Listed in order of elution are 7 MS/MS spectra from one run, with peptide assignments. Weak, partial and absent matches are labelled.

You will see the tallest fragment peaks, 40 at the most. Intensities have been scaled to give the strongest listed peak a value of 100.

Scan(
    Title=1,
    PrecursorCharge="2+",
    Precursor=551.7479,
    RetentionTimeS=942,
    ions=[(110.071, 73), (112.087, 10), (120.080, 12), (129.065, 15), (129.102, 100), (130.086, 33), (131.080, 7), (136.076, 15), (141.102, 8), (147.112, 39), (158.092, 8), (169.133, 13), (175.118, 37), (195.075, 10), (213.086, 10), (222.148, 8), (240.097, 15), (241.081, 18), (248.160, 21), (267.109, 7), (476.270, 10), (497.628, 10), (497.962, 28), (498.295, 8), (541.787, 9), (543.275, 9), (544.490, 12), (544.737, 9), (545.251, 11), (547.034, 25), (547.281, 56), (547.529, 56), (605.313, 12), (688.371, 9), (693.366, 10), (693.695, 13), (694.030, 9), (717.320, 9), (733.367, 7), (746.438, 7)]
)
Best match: EEE[Dehydrated]QEDLTK
Assignment confidence: 35%
Next best: EE[Dehydrated]EQEDLTK [25%]; E[Dehydrated]EEQEDLTK [25%]
Source protein: SWI/SNF complex subunit SMARCC2 (SMARCC2, Q8TAQ2); Location: 333-341
Fragment ions (best match):
ion	m/z
y1-18	129.102
y1	147.112
y1-17	130.086
y2	248.160
b2-18	241.081
y5	605.313
y4	476.270
y6	733.367

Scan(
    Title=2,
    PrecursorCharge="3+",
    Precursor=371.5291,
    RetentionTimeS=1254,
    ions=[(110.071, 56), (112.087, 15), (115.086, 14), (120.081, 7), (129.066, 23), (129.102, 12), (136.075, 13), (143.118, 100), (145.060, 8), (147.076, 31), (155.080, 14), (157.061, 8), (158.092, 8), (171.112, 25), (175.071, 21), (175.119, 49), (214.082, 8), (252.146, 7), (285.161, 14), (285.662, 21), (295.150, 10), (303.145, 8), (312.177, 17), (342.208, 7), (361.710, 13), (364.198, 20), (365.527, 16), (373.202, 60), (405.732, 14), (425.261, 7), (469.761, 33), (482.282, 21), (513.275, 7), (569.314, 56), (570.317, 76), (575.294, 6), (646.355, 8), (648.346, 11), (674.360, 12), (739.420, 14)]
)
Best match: SSGAAGLSGLHR
Assignment confidence: 99%
Modified residues: none; Formula: C45H77N17O16; Calculated monoisotopic mass: 1111.5734 Da; Source protein: Protein polybromo-1 (PBRM1, Q86U86); Location: 934-945
Fragment ions:
ion	m/z
int(GL-28)	143.118
imm(H)	110.071
y5	569.314
y1	175.119
y10^2+	469.761
a2	147.076
int(GL)	171.112
int(GA)	129.066
y4	482.282
b2	175.071
y2	312.177
precursor-18^3+	365.527
imm(R-17)	112.087
y7	739.420
y8^2+	405.732
y5^2+	285.161
y2-17	295.150
int(SG)	145.060
b3-18	214.082
b2-18	157.061
y1-17	158.092
y11^2+	513.275
y3	425.261

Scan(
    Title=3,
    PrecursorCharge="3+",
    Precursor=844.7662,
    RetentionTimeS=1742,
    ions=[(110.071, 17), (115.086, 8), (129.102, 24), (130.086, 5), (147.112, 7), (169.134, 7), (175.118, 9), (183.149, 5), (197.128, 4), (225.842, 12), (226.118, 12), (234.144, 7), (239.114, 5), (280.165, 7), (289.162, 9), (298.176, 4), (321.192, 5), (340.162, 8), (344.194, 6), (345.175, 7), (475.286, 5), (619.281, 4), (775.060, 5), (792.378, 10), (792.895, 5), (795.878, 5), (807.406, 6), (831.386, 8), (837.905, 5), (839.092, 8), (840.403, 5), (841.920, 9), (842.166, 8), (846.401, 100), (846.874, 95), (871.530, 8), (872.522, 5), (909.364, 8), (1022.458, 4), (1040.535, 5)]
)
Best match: IPQNPSPHTHQQQN[Ammonia-loss]APVTVIQSK
Assignment confidence: 15%
Next best: IPQNPSPHTHQ[Ammonia-loss]QQNAPVTVIQSK [5%]; IPQNPSPHTHQQ[Ammonia-loss]QNAPVTVIQSK [5%]; IPQNPSPHTHQQQ[Ammonia-loss]NAPVTVIQSK [5%]
Fragment ions (best match):
ion	m/z
y1-18	129.102
imm(H)	110.071
b15^2+	831.386
int(PQN)	340.162
y8	871.530
precursor-17^3+	839.092
y2	234.144
y1	147.112
int(PVT-18)	280.165
y3-17	345.175
y3-18	344.194
b14^2+	795.878
y1-17	130.086
b3-18	321.192
y19^2+	1040.535
a2	183.149
y4	475.286
int(PVT)	298.176

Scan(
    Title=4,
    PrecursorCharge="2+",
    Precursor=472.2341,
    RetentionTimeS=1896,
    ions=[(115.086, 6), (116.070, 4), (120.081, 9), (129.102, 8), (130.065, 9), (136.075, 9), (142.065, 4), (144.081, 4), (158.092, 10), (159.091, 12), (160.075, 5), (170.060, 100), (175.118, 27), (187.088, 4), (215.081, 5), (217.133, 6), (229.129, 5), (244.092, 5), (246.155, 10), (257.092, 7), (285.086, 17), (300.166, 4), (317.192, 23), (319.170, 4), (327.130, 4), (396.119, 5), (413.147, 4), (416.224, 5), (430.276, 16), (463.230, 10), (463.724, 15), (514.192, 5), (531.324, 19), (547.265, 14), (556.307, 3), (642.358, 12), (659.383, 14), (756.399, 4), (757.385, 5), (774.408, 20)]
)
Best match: unknown

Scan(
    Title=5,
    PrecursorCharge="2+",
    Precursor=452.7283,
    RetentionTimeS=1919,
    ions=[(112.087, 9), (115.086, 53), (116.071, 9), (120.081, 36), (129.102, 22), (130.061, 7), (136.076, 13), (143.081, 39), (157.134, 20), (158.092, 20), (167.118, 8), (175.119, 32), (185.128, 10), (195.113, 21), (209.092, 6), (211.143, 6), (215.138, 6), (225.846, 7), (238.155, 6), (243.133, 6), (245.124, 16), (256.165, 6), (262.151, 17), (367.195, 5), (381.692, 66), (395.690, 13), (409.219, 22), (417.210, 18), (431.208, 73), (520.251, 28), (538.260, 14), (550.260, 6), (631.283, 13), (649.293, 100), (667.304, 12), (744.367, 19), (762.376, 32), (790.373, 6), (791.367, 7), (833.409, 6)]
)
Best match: AALE[Dehydrated]EFSR
Assignment confidence: 85%
Next best: AALEE[Dehydrated]FSR [5%]
Modified residues: dehydration on E4; Formula: C40H61N11O13; Calculated monoisotopic mass: 903.4450 Da; Source protein: SWI/SNF complex subunit SMARCC1 (SMARCC1, Q92922); Location: 717-724
Fragment ions (best match):
ion	m/z
y5	649.293
y6^2+	381.692
a2	115.086
b2	143.081
imm(F)	120.081
y1	175.119
y6	762.376
y4-18	520.251
y3	409.219
y1-17	158.092
int(AL-28)	157.134
y6-18	744.367
y7^2+	417.210
y2	262.151
y2-17	245.124
y4	538.260
y5-18	631.283
int(AL)	185.128
imm(R-17)	112.087
b3	256.165
y7	833.409
b3-18	238.155
b4	367.195

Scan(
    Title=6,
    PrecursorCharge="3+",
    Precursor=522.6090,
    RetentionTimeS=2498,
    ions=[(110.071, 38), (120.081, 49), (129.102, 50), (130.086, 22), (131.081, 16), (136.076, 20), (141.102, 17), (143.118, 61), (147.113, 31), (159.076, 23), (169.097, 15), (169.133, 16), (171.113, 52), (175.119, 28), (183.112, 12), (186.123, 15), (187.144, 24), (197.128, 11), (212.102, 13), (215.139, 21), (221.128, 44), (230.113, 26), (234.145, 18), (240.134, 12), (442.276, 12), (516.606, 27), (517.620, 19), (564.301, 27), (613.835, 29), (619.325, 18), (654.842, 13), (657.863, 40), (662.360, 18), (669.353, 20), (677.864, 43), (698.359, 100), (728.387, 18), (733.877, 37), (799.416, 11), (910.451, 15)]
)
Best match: VASAAAK[Carbamidomethyl]SALEEFSK
Assignment confidence: 70%
Fragment ions:
ion	m/z
y13^2+	698.359
a2	143.118
b2	171.113
y1-18	129.102
imm(F)	120.081
y14^2+	733.877
y1	147.113
precursor-18^3+	516.606
int(ASA)	230.113
int(AS)	159.076
y1-17	130.086
y11^2+	619.325
y2	234.145
int(AS-28)	131.081
y8	910.451
y12^2+	654.842
int(ASA-18)	212.102
b3-18	240.134

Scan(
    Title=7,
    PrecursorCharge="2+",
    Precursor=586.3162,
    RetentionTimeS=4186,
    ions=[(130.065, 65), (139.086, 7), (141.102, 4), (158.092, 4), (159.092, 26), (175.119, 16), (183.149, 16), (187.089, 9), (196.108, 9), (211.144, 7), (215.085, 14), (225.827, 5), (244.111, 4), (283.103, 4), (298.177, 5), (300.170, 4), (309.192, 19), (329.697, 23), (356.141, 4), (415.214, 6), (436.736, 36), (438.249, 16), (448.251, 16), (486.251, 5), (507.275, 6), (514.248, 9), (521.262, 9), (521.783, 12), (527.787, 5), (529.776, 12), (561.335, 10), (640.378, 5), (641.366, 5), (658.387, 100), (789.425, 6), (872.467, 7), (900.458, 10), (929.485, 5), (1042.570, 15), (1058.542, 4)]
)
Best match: LWT[Dehydrated]MPISSVR
Assignment confidence: 90%
Modified residues: dehydration on T3; Formula: C54H86N14O13S; Calculated monoisotopic mass: 1170.6219 Da; Source protein: Protein polybromo-1 (PBRM1, Q86U86); Location: 1075-1084
Fragment ions:
ion	m/z
y6	658.387
y8^2+	436.736
imm(W)	159.092
y6^2+	329.697
y1	175.119
int(PI-28)	183.149
y4	448.251
int(T[Dehydrated]M)	215.085
y9^2+	529.776
y5	561.335
b4	514.248
y9-17^2+	521.262
int(T[Dehydrated]M-28)	187.089
int(PI)	211.144
y8	872.467
y7	789.425
a4	486.251
int(PIS)	298.177
y6-18	640.378
y6-17	641.366
y9	1058.542
y1-17	158.092
b2	300.170

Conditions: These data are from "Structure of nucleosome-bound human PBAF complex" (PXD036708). Sample origin: Homo sapiens. Structural study of the recombinant 13-subunit human PBAF chromatin remodeling complex bound to an in vitro acetylated nucleosome in the ADP-BeF3 state. Cross-linking mass spectrometry of the PBAF-nucleosome complex supported cryo-EM model building; the three runs are repeat injections of one cross-linked sample. PBAF (expressed in Expi293F cells) mixed 1:1 with acetylated nucleosome plus ADP-BeF3, cross-linked with DSS, acetone precipitated, reduced, alkylated, trypsin digested, C18 desalted; EASY-nLC, Q Exactive DDA, pLink2 analysis. The sample: strain: Expi293F; material: purified recombinant PBAF complex bound to acetylated nucleosome; treatment: DSS cross-linking with ADP-BeF3. The proteins had been digested by trypsin. These are HCD spectra acquired on Q Exactive.